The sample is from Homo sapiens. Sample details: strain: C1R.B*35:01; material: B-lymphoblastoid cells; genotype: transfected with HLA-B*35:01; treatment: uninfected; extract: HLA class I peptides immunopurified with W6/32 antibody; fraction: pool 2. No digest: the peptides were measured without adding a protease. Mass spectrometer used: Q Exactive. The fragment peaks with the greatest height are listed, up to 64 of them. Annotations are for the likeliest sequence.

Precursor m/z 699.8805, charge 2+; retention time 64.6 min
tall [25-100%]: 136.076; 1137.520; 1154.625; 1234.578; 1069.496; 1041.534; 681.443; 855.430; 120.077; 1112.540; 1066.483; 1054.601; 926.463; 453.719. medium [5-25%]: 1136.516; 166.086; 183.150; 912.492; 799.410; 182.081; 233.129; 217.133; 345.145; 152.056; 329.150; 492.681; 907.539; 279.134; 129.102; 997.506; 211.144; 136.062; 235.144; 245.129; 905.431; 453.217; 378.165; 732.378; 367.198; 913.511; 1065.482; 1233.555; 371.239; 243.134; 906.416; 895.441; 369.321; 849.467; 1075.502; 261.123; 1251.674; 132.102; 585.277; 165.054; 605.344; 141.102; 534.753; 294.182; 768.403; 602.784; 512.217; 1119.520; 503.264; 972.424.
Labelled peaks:
ion	m/z
y1 +Y	182.081
y2 +Y	345.145
y6	799.410
y7 +I	912.492
y8 +E	1041.534
y9 +L	1154.625
y10 +P	1251.674
b2 +FP	245.129
b9	1054.601
a2	217.133
immonium Y	136.076
Peptide call: FPLEINRAIYY (99%)
Modifications: none
Monoisotopic mass: 1397.7343 Da
Matched intensity: 28%
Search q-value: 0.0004
Protein: PR domain zinc finger protein 2 (PRDM2, Q13029)
Residues: 114-124
Species: Homo sapiens
Neutral mass: 1397.746 Da
Residues whose order the peaks leave open: N6-I9